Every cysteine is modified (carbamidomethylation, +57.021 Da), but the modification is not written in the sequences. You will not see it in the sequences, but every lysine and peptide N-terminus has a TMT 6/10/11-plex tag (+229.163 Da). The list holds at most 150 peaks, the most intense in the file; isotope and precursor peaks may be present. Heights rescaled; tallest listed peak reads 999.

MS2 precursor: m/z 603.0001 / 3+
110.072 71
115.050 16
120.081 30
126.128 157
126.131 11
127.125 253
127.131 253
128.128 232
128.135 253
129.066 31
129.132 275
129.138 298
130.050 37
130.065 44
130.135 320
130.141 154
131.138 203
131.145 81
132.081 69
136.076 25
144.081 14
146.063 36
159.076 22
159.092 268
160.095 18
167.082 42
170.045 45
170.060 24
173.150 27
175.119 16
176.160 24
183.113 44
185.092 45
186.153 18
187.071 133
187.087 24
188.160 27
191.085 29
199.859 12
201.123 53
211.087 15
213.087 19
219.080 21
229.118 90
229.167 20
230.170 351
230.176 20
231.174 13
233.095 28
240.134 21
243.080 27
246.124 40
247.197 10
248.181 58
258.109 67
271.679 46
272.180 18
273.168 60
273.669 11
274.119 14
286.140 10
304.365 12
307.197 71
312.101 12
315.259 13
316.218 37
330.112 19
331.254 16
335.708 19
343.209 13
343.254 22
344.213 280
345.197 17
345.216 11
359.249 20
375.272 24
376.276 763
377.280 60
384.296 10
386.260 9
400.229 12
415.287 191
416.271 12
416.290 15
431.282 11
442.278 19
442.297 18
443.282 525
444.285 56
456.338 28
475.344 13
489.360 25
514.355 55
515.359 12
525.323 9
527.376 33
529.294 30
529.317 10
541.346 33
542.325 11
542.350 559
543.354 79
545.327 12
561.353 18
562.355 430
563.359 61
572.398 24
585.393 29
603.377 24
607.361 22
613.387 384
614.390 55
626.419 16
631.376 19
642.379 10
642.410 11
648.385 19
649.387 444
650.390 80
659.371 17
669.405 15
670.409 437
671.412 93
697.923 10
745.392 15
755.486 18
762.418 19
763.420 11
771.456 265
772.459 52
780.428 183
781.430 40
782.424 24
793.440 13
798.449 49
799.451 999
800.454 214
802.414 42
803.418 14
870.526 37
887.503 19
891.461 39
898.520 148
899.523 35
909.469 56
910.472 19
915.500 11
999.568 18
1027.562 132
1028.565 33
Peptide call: NVVAGEVEMSWK 99%
Molecular formula: C75[13C]8H133N17[15N]2O23S | Calculated mass: 1805.9752 Da | Bonds covered: 11 of 11 | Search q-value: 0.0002 | Source protein: Villin-1 (VIL1, P09327) | Protein's organism: Homo sapiens | Neutral mass: 1805.978 Da
What each peak is: 126.128 = reporter ion, 126.131 = reporter ion, 127.125 = reporter ion, 127.131 = reporter ion, 128.128 = reporter ion, 128.135 = reporter ion, 129.066 = int. AG, 129.132 = reporter ion, 129.138 = reporter ion, 130.135 = reporter ion, 130.141 = reporter ion, 131.138 = reporter ion, 131.145 = reporter ion, 159.076 = int. GE-CO, 159.092 = immonium W, 160.095 = immonium W isotope, 187.071 = int. GE, 191.085 = int. MS-CO, 201.123 = int. EV-CO, 219.080 = int. MS, 229.118 = int. EV, 230.170 = intact tag, 231.174 = intact tag isotope, 246.124 = int. SW-CO, 258.109 = int. AGE, 273.168 = y2-NH3²⁺, 273.669 = y2-NH3²⁺ isotope, 274.119 = int. SW, 286.140 = int. GEV, 316.218 = a1, 344.213 = b1, 345.216 = b1 isotope, 359.249 = y1-NH3, 376.276 = y1, 377.280 = y1 isotope, 415.287 = a2, 416.290 = a2 isotope, 443.282 = b2, 444.285 = b2 isotope, 514.355 = a3, 515.359 = a3 isotope, 525.323 = b3-NH3, 542.350 = b3, 543.354 = b3 isotope, 545.327 = y2-NH3, 562.355 = y2, 563.359 = y2 isotope, 585.393 = a4, 613.387 = b4, 614.390 = b4 isotope, 631.376 = y3-H2O, 642.410 = a5, 649.387 = y3, 650.390 = y3 isotope, 670.409 = b5, 671.412 = b5 isotope, 762.418 = y4-H2O, 763.420 = y4-H2O isotope, 771.456 = a6, 772.459 = a6 isotope, 780.428 = y4, 781.430 = y4 isotope, 782.424 = b6-NH3, 799.451 = b6, 800.454 = b6 isotope, 870.526 = a7, 891.461 = y5-H2O, 898.520 = b7, 899.523 = b7 isotope, 909.469 = y5, 910.472 = y5 isotope, 999.568 = a8, 1027.562 = b8, 1028.565 = b8 isotope

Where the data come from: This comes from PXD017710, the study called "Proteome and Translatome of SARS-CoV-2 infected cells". Biological source: Homo sapiens. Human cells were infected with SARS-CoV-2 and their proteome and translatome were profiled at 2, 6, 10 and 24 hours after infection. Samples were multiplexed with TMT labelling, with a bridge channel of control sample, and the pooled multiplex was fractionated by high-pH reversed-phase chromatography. Sample conditions: run type: fraction series; material: cells; fraction: 5. The protease here was trypsin. Run on Q Exactive HF, fragmented with HCD.